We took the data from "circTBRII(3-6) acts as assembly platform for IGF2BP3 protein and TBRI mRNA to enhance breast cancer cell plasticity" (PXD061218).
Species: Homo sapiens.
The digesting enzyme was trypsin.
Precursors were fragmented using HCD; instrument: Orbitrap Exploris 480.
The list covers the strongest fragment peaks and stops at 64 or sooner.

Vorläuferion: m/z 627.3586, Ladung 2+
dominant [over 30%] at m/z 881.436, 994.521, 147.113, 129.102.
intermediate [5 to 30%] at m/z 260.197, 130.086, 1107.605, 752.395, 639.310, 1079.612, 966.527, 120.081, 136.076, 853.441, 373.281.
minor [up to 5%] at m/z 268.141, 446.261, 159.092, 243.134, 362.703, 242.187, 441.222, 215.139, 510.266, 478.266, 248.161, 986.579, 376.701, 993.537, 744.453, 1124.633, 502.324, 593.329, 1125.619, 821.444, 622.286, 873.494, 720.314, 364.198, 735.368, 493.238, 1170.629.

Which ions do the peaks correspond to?
| m/z | ion |
|---|---|
| 129.102 | y1-H2O |
| 130.086 | y1-NH3 |
| 147.113 | y1 |
| 215.139 | int LE-CO |
| 242.187 | y2-H2O |
| 243.134 | int LE |
| 260.197 | y2 |
| 268.141 | b2 |
| 364.198 | b3-NH3 |
| 373.281 | y3 |
| 376.701 | b6(2+) |
| 441.222 | b7(2+) |
| 493.238 | b4-NH3 |
| 502.324 | y4 |
| 510.266 | b4 |
| 622.286 | b5-NH3 |
| 639.310 | b5 |
| 735.368 | b6-NH3 |
| 744.453 | y6 |
| 752.395 | b6 |
| 853.441 | a7 |
| 873.494 | y7 |
| 881.436 | b7 |
| 966.527 | a8 |
| 986.579 | y8 |
| 994.521 | b8 |
| 1079.612 | a9 |
| 1107.605 | b9 |

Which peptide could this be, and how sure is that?
(pyro)-QRLEEIEIIK
Confidence: very high, 99%
Could also be: nothing close

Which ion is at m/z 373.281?
mz=373.281; ion=y3; description=the last 3 residues (IIK), charge 1+